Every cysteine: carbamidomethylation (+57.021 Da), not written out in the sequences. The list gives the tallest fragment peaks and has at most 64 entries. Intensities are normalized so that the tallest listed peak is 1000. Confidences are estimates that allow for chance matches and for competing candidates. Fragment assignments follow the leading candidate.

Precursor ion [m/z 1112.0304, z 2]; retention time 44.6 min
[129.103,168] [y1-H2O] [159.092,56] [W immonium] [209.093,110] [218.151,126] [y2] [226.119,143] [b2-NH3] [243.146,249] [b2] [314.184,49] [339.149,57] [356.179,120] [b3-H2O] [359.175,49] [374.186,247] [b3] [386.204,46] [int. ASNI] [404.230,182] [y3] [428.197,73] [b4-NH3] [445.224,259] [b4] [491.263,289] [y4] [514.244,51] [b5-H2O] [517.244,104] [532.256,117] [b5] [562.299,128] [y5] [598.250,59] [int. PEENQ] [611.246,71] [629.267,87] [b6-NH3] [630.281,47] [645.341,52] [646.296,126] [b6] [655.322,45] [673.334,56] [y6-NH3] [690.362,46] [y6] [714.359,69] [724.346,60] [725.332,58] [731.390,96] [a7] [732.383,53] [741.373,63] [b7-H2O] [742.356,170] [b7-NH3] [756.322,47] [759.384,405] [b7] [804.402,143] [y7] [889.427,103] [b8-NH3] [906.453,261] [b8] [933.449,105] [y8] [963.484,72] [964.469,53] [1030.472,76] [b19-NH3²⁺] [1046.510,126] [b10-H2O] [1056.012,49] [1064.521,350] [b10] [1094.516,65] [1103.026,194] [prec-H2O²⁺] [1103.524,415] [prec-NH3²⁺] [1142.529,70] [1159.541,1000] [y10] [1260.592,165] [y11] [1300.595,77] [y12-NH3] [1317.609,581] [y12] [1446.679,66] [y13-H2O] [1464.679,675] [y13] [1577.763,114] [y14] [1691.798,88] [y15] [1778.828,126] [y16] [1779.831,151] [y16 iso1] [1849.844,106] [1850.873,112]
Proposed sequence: NKMASNIFGTPEENQASWAK
Match confidence: confident
Modifications: none; Precursor error: +1.6 ppm; Matched intensity: 85%; Protein's organism: Homo sapiens; Observed mass: 2222.046 Da

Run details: Derived from Homo sapiens. The protease here was trypsin. Fragmentation technique: HCD.